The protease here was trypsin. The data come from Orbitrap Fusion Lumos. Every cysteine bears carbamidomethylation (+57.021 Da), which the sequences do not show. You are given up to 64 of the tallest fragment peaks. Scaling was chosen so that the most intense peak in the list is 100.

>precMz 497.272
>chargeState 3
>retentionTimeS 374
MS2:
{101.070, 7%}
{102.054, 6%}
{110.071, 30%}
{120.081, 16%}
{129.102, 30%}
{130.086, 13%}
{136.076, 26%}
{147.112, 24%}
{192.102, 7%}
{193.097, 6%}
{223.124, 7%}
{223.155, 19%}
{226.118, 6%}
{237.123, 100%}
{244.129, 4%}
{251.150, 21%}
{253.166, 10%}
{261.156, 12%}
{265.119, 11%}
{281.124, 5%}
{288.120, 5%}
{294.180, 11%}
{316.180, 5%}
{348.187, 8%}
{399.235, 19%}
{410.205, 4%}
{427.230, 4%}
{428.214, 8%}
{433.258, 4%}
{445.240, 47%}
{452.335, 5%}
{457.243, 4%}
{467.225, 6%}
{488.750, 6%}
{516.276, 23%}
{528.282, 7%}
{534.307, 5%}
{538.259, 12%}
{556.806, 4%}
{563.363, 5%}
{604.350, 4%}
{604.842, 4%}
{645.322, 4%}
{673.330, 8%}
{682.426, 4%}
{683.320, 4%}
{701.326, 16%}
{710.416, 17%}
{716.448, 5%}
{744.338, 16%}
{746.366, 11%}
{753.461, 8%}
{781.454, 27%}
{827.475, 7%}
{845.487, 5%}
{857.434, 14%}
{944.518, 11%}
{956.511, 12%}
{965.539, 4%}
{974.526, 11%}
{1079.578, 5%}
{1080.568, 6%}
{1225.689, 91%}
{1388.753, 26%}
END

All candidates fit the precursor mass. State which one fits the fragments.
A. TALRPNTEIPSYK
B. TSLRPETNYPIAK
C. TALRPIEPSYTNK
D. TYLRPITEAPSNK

Answer D: TYLRPITEAPSNK.

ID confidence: confident
Identified fragments: 147.112 -> y1 | 261.156 -> y2 | 348.187 -> y3 | 445.240 -> y4 | 223.124 -> y4²⁺ | 516.276 -> y5 | 645.322 -> y6 | 746.366 -> y7 | 956.511 -> y9 | 556.806 -> y10²⁺ | 1225.689 -> y11 | 1388.753 -> y12 | 265.119 -> b2 | 534.307 -> b4 | 316.180 -> b5²⁺ | 845.487 -> b7 | 974.526 -> b8 | 129.102 -> y1-H2O | 130.086 -> y1-NH3 | 244.129 -> y2-NH3 | 427.230 -> y4-H2O | 428.214 -> y4-NH3 | 827.475 -> b7-H2O | 237.123 -> a2 | 433.258 -> internal YLR | 102.054 -> imm(E) | 136.076 -> imm(Y)